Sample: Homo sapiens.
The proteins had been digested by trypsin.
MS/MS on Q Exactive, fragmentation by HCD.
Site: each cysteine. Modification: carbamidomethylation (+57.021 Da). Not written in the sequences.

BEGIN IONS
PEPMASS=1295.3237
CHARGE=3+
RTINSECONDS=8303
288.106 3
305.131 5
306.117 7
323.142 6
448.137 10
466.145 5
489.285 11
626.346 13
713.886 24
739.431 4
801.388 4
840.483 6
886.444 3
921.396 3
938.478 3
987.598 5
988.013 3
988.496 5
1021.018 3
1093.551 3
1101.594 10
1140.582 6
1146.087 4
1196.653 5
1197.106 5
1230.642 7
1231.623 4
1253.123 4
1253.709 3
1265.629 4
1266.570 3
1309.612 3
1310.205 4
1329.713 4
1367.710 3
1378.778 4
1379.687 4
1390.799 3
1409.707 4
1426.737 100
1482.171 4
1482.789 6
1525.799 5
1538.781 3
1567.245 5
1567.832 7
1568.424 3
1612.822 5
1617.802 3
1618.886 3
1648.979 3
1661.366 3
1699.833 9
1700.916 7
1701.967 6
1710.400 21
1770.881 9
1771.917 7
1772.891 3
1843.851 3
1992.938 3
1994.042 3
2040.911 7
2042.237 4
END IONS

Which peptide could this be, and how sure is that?
SMSCPSTGLTEDILTHIGNVASSVPVENFTIHGGLSR, probability 99%

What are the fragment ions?
288.11 [b3-H2O], 306.12 [b3], 448.14 [b4-H2O], 466.15 [b4], 489.29 [y5], 626.35 [y6], 713.89 [y13^2+], 739.43 [y7], 840.48 [y8], 921.40 [b9], 1021.02 [y20^2+], 1101.59 [y10], 1146.09 [y22^2+], 1196.65 [y23^2+], 1230.64 [y11], 1329.71 [y12], 1409.71 [y13-NH3], 1426.74 [y13], 1525.80 [y14], 1538.78 [y29^2+], 1612.82 [y15], 1661.37 [y32^2+], 1700.92 [y33-H2O^2+], 1770.88 [y17], 1843.85 [b17]